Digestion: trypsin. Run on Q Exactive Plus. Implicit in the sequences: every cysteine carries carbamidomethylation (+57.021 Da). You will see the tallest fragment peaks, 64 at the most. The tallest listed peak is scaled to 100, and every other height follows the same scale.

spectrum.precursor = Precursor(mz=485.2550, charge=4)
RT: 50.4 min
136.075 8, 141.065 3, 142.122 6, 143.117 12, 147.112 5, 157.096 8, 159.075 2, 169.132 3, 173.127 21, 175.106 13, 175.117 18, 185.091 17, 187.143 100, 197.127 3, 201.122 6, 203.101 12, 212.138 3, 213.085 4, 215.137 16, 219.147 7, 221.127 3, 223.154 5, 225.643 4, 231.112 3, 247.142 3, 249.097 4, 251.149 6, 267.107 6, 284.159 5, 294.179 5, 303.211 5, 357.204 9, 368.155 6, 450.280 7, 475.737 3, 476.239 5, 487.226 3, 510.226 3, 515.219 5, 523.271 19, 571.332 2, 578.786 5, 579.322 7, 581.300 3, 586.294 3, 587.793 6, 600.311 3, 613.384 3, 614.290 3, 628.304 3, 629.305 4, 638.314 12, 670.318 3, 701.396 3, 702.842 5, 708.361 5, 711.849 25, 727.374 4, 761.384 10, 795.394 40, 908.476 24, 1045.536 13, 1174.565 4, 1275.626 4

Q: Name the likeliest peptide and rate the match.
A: TLTTVFTEHLSEEFKR
How sure: high, 99%

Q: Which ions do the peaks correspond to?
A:
173.127,internal TV-CO
175.106,internal TT-CO
175.117,y(1)
185.091,internal TT-H2O
187.143,a(2)
197.127,b(2)-H2O
201.122,internal TV
203.101,internal TT
215.137,b(2)
219.147,internal VF-CO
223.154,internal HL-CO
225.643,y(3) 2+
247.142,internal VF
249.097,internal EH-H2O
251.149,internal HL
267.107,internal EH
303.211,y(2)
368.155,internal TEH
450.280,y(3)
515.219,internal FTEH
523.271,y(8) 2+
578.786,y(9)-H2O 2+
579.322,y(4)
587.793,y(9) 2+
629.305,y(10)-H2O 2+
638.314,y(10) 2+
702.842,y(11)-H2O 2+
708.361,y(5)
711.849,y(11) 2+
761.384,y(12) 2+
795.394,y(6)
908.476,y(7)
1045.536,y(8)
1275.626,y(10)